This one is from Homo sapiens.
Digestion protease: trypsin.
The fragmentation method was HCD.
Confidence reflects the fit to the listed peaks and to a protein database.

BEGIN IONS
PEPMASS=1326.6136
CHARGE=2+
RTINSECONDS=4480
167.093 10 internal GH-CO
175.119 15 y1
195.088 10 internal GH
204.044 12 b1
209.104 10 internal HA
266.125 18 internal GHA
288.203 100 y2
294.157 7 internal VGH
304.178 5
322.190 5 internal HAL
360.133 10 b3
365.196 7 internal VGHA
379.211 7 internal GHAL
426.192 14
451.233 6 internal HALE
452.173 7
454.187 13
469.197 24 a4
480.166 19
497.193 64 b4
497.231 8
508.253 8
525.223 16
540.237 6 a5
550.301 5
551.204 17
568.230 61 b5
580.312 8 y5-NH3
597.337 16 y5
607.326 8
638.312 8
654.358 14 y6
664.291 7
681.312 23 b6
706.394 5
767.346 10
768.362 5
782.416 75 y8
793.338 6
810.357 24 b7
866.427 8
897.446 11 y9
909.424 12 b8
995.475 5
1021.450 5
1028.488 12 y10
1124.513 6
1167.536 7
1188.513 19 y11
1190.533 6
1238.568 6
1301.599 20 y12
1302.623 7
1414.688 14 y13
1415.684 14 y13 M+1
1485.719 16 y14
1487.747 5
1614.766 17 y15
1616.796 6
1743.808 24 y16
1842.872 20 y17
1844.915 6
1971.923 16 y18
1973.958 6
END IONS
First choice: [+43.0058]-C[+57.0215]VGHALEVEEALLC[+57.0215]MDGAGPPDLR
Confidence: near certain, 99%
PTMs: carbamylation on the N-terminus, carbamidomethylation on C1 and carbamidomethylation on C14 | Monoisotopic mass: 2651.2142 Da | Matched intensity: 76% | Protein match: Thymidine phosphorylase (TYMP, P19971) | Protein positions: 280-303 | Residues whose order the peaks leave open: V2-G3, G17-A18, P20-D22